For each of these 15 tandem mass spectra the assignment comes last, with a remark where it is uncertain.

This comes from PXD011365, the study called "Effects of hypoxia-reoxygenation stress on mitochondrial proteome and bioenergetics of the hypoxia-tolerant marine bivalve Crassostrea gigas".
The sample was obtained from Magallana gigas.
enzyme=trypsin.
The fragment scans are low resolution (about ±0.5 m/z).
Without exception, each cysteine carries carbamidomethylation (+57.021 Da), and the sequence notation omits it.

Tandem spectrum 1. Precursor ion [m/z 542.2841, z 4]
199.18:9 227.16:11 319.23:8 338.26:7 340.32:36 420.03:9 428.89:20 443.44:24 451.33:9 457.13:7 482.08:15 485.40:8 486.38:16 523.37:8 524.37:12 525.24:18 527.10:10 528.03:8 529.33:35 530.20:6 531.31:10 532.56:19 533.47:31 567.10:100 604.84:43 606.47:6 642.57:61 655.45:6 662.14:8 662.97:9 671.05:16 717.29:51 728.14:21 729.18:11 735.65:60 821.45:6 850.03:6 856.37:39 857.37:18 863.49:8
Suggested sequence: QLLLLEEERFTDFDKNR
Probability correct: 55%
Alternatives: another sequence or form, 45%
Observed mass: 2165.107 Da
What each peak is: 338.26 b3-NH3; 340.32 y5++; 443.44 y10+++; 451.33 b4-NH3; 486.38 y11+++; 529.33 y12+++; 567.10 y13+++; 604.84 y14+++; 642.57 y15+++; 655.45 y10-H2O++; 735.65 b12-H2O++; 821.45 b7-H2O; 850.03 y13++

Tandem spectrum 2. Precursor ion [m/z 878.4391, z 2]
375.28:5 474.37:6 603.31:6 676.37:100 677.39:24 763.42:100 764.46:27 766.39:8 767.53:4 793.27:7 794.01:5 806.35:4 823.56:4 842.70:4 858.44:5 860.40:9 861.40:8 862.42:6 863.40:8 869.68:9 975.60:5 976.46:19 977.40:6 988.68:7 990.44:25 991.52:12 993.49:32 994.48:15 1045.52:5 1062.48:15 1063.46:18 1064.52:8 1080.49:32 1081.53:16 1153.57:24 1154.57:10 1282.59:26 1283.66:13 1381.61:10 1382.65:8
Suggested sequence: TANEFLSVM[+15.9949]PLFSQR
Probability correct: 35%
Alternatives: TINSLFSLTETASEDK, 5%; another sequence or form, 60%
Different peptides fit this precursor.
Observed mass: 1754.864 Da
What each peak is for the first candidate: 676.37 b6; 677.39 b6 isotope; 763.42 b7; 764.46 b7 isotope; 869.68 precursor-H2O++; 975.60 y8-H2O; 976.46 y8-NH3; 977.40 y8-NH3 isotope; 993.49 y8; 994.48 y8 isotope; 1062.48 y9-H2O; 1063.46 y9-NH3; 1064.52 y9-NH3 isotope; 1080.49 y9; 1081.53 y9 isotope

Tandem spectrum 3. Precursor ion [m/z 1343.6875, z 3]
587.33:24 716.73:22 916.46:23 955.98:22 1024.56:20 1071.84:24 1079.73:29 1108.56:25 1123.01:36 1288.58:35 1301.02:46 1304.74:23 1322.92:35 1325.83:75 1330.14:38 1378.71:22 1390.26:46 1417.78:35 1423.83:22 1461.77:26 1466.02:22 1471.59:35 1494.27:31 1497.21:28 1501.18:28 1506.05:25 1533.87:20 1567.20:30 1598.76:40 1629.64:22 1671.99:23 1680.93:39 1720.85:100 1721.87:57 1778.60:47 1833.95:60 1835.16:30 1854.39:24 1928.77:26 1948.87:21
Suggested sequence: no peptide assigned
Observed mass: 4028.041 Da

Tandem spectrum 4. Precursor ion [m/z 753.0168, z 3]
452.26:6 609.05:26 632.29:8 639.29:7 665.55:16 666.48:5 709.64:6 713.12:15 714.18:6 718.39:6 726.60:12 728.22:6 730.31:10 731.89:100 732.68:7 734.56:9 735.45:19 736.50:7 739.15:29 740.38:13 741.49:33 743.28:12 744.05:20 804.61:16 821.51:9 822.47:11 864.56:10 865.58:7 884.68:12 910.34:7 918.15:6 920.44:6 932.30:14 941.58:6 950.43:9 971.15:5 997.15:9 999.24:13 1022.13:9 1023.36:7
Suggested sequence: unknown
Observed mass: 2256.029 Da

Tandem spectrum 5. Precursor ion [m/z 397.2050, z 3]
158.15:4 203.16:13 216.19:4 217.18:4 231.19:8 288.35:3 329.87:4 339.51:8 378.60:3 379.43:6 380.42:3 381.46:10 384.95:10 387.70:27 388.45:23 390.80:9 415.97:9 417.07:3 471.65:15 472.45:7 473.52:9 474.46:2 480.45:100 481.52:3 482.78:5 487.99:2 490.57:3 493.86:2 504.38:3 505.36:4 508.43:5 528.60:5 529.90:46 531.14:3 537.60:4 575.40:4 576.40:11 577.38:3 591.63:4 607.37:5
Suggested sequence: MVEGDLDRVR
Probability correct: 90%
Alternatives: none
Mods: none
Matched intensity: 54%
Bonds covered: 6 of 9
Observed mass: 1188.593 Da
Residues the ladder does not order: L6-V9
What each peak is: 203.16 a2; 231.19 b2; 329.87 y5++; 387.70 y6++; 415.97 y7++; 480.45 y8++; 508.43 b9++; 529.90 y9++

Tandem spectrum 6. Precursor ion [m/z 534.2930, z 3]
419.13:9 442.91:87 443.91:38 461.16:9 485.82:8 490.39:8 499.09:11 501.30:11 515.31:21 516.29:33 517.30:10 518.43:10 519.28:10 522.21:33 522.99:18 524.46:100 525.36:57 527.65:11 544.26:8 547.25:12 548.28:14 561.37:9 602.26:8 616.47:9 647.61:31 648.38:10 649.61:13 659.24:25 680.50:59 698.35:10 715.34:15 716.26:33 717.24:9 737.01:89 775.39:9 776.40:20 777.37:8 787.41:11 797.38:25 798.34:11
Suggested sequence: KLTNEEVKDLQQR
Probability correct: 95%
Alternatives: none
Mods: none
Matched intensity: 23%
Bonds covered: 6 of 12
Observed mass: 1599.857 Da
Residues the ladder does not order: T3-E6, L10-R13
What each peak is: 485.82 y12-H2O+++; 544.26 y4; 659.24 y5; 680.50 y11++; 715.34 b6; 737.01 y12++; 787.41 y6

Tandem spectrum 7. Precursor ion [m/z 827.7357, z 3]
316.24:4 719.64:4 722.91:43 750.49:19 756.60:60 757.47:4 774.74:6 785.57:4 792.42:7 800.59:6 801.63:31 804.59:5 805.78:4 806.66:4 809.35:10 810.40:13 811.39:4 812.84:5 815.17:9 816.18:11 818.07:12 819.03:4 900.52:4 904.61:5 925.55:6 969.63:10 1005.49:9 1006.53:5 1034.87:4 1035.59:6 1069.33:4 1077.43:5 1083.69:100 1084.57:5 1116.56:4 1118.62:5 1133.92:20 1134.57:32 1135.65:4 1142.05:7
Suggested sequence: no confident match
Observed mass: 2480.185 Da

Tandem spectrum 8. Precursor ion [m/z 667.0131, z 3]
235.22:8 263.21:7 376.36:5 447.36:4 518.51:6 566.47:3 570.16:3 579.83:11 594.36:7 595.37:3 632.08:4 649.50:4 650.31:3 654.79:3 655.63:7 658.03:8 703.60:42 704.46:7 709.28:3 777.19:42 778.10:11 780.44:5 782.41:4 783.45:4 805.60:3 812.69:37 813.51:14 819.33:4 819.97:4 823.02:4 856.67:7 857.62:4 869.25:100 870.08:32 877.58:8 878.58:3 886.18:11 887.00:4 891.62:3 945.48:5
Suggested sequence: no confident match
Observed mass: 1998.017 Da

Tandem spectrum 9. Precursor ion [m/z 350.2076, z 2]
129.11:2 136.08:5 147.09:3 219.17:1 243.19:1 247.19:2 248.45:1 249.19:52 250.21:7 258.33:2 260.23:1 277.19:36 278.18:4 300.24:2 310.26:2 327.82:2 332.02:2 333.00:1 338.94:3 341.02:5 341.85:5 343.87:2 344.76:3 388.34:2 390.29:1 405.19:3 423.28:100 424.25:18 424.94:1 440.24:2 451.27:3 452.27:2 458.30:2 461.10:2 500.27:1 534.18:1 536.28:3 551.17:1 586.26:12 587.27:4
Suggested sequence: not identified
Observed mass: 698.401 Da

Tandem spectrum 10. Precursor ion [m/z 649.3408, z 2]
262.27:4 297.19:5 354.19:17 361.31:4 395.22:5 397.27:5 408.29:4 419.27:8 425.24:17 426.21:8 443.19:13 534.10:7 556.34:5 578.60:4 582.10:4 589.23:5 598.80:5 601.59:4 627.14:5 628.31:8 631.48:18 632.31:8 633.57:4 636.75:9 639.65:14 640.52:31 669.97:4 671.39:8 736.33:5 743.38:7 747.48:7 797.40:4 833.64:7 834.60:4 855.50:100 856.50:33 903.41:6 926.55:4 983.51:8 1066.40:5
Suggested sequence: EGQGAPSPSQVLK
Probability correct: 90%
Alternatives: none
Mods: none
Matched intensity: 59%
Bonds covered: 4 of 12
Observed mass: 1296.667 Da
Residues the ladder does not order: E1-Q3, P6-S7, P8-K13
What each peak is: 297.19 b3-H2O; 354.19 b4-H2O; 419.27 y8-H2O++; 425.24 b5-H2O; 443.19 b5; 627.14 b7; 640.52 precursor-H2O++; 671.39 y6; 855.50 y8; 856.50 y8 isotope; 926.55 y9; 983.51 y10

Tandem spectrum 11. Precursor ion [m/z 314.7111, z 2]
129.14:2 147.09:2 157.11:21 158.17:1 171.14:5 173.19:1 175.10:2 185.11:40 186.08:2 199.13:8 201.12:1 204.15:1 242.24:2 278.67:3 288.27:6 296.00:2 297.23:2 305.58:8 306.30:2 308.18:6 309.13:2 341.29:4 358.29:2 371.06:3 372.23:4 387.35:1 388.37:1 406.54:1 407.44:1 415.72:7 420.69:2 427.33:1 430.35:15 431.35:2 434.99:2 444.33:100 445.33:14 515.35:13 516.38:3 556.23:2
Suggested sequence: unidentified
Observed mass: 627.408 Da

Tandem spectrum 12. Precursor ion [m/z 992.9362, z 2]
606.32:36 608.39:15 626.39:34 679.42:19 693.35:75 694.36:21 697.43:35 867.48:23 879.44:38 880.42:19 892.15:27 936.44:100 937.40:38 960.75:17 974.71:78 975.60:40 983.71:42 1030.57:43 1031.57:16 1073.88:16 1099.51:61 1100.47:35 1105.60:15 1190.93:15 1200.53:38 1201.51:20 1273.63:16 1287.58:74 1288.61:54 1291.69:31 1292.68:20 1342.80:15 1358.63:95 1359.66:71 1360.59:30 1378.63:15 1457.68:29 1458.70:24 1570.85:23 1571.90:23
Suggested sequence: not identified
Observed mass: 1983.858 Da

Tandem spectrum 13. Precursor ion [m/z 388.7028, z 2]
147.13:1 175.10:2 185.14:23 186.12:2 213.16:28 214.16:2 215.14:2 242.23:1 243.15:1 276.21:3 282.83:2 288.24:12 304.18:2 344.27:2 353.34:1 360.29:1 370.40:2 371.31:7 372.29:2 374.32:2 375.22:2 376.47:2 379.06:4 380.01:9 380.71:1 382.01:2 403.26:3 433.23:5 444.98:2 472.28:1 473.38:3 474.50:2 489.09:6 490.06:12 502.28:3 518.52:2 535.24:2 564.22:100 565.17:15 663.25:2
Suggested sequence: [+42.0106]-AVMQASK
Probability correct: 70%
Alternatives: another sequence or form, 30%
Observed mass: 775.391 Da
What each peak is: 185.14 a2; 213.16 b2; 282.83 y5++; 288.24 y3-NH3; 344.27 b3; 380.01 precursor-H2O++; 433.23 y4; 564.22 y5; 565.17 y5 isotope; 663.25 y6

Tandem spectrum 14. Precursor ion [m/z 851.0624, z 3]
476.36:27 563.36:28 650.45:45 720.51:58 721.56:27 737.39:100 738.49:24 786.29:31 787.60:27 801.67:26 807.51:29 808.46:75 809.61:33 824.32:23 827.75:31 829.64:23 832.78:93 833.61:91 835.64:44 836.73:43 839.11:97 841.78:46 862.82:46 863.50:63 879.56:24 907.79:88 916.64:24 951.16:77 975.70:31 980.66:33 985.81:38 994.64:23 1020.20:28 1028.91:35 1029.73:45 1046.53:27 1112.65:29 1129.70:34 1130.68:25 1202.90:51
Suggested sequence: not identified
Observed mass: 2550.165 Da

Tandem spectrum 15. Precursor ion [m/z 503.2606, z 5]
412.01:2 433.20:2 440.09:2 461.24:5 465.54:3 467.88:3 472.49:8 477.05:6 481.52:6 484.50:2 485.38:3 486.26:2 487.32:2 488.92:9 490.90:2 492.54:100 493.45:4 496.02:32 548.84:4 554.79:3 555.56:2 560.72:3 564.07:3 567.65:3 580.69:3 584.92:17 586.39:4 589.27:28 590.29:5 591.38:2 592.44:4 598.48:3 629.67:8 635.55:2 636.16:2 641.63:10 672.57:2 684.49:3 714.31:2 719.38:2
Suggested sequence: unidentified
Observed mass: 2511.267 Da